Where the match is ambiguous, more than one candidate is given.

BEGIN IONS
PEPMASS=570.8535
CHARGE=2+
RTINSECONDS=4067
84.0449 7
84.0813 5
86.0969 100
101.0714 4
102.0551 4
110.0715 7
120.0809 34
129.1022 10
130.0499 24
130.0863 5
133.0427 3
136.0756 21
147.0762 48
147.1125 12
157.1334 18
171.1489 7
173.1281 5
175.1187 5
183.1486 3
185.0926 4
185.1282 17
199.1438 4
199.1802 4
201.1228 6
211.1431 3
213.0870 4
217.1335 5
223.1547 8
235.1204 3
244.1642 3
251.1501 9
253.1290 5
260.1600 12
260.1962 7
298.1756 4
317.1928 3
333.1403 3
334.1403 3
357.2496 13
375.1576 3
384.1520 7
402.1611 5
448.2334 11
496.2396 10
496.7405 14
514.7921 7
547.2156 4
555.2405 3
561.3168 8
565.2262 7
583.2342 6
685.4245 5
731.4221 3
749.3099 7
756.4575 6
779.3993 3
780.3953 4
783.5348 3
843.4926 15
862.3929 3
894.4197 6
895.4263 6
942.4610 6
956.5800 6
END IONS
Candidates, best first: {"ALLSASQLPLK": "confident"}
Monoisotopic mass: 1139.6914 Da
Intensity explained: 38%
Protein: R-SNARE 3 (GL50803_0014469, A8BKZ4)
Location: 132-142
Species: Giardia intestinalis
Order taken from the database: A1-L2, S6-L8
Assigned peaks: y_1 147.1125 | y_2 260.1962 | y_3 357.2496 | y_6 685.4245 | y_7 756.4575 | y_8 843.4926 | y_9 956.5800 | b_2 185.1282 | y_1-H2O 129.1022 | y_1-NH3 130.0863 | a_2 157.1334 | Imm-Q-NH3 84.0449 | Imm-K-NH3 84.0813 | Imm-L/I 86.0969 | Imm-Q 101.0714

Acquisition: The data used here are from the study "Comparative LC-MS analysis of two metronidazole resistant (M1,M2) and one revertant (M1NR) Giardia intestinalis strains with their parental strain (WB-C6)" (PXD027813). The analysed material came from Giardia lamblia ATCC 50803. Proteolysis: trypsin. The instrument was Q Exactive Plus, and the fragmentation method was HCD.